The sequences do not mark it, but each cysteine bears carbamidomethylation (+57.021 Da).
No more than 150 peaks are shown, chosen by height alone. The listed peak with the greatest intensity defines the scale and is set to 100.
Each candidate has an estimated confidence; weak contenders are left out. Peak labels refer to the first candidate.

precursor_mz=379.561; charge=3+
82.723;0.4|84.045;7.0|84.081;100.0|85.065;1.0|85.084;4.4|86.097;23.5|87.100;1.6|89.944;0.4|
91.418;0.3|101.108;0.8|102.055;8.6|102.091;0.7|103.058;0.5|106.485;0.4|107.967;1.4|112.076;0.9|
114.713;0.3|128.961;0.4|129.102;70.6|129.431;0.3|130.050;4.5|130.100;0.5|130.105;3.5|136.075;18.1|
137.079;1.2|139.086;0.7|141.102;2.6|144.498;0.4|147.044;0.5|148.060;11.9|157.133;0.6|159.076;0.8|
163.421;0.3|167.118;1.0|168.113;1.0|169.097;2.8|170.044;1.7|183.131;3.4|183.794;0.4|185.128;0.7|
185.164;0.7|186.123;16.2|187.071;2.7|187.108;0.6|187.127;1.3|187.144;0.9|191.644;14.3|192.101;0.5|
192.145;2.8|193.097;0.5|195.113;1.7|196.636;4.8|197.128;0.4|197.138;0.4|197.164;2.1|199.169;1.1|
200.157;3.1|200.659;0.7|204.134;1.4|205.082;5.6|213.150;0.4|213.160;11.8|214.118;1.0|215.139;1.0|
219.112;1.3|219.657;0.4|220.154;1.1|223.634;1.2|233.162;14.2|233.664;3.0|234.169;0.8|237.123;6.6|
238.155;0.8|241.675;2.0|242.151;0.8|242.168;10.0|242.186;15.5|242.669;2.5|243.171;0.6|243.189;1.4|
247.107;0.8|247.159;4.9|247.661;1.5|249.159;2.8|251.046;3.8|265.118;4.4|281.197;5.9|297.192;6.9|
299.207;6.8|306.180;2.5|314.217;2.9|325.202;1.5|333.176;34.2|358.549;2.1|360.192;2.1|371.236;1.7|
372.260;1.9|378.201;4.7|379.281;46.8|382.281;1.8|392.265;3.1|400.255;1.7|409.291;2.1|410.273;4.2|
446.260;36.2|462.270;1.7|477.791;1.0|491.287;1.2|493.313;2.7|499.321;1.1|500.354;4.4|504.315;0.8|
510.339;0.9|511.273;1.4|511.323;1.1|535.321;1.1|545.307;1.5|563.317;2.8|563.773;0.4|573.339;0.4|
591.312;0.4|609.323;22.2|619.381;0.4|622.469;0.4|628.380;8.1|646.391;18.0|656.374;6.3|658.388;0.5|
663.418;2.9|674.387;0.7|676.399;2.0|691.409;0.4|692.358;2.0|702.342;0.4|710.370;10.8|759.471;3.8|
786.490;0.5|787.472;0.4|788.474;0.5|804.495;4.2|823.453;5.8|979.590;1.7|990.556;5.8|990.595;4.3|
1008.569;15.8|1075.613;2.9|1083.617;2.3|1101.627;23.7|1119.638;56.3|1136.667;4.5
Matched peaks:
ion	m/z
imm. E-H2O	84.045
imm. K-NH3	84.081
imm. K-NH3 isotope	85.084
imm. L/I	86.097
imm. L/I isotope	87.100
a1+	101.108
imm. E	102.055
imm. E isotope	103.058
y1-H2O+	130.050
imm. Y	136.075
imm. Y isotope	137.079
y1+	148.060
b2-H2O+	168.113
b2-NH3+	169.097
b2+	186.123
y2-H2O+	187.071
b2+ isotope	187.127
y2+	205.082
y4++	223.634
b3-NH3+	297.192
int GKI	299.207
b3+	314.217
y3+	333.176
int ITY-H2O	360.192
int ITY	378.201
int GKIT	400.255
b4-H2O+	409.291
b4-NH3+	410.273
y4+	446.260
int YLKG	462.270
int ITYL	491.287
b5-H2O+	510.339
b5-NH3+	511.323
y5-H2O+	591.312
y5+	609.323
a6+	663.418
b6-NH3+	674.387
b6+	691.409
y6-H2O+	692.358
y6+	710.370
b7-H2O+	786.490
b7-NH3+	787.472
b7+	804.495
y7+	823.453
y9-H2O+	990.556
y9+	1008.569
parent+	1136.667
Leading candidate: KGKITYLKGE
How sure: firm
Modified residues: none
Share of listed intensity explained: 47%
Backbone bonds with an ion: 9 of 9
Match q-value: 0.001
Taxon: Staphylococcus aureus
Measured neutral mass: 1135.661 Da
Cleavage: one end was not made by the enzyme
Residues whose order the peaks leave open: none

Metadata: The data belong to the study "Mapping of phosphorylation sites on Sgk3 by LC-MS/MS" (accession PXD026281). Organism of origin: Homo sapiens. The sample: strain: Sf9 insect cells (expression host); material: purified recombinant Sgk3 protein; extract: GluC digest. Digestion enzyme: Glu-C. Tandem mass spectra were obtained on Q Exactive. Where isotope peaks gave a fragment's charge, it was converted to its singly charged m/z.